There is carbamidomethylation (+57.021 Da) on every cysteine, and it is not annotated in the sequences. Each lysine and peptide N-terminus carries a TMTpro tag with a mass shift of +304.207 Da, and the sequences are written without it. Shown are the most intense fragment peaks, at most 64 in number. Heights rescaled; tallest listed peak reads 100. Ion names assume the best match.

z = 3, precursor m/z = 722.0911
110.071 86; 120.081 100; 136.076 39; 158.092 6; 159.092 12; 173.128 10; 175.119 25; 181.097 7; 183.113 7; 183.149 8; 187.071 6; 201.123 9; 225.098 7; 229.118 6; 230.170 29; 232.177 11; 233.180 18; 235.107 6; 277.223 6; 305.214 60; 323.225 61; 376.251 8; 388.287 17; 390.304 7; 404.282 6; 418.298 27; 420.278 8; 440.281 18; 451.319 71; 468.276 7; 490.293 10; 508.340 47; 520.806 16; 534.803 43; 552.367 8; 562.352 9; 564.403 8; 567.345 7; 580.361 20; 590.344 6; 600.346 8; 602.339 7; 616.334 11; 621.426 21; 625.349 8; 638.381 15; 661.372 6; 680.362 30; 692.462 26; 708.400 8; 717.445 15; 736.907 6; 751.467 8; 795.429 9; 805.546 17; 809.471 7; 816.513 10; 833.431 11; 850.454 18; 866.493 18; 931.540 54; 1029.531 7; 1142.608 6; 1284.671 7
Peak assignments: y1 = 451.319, y2 = 508.340, y3 = 621.426, y4 = 692.462, y5 = 805.546, b1 = 418.298, b4 = 717.445, b5 = 816.513, b6 = 931.540, b7++ = 534.803, b8++ = 616.334, b9++ = 680.362, b10++ = 736.907, a1 = 390.304, internal GE = 187.071, internal EV-CO = 201.123, internal EV = 229.118, immonium H = 110.071, immonium Y = 136.076, tag ion = 305.214
Likeliest peptide: LLGEVDHYQLALGK
Conf.: 99%
Alternative assignments: n/a
Mods: only the fixed ones
Monoisotopic mass: 2163.2549 Da
Share of listed intensity explained: 50%
Taxon: Homo sapiens
Residues the ladder does not order: L2-E4

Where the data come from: Source organism: Homo sapiens. Proteolytic enzyme: trypsin. Fragment spectra were generated by HCD and measured on Orbitrap Exploris 480.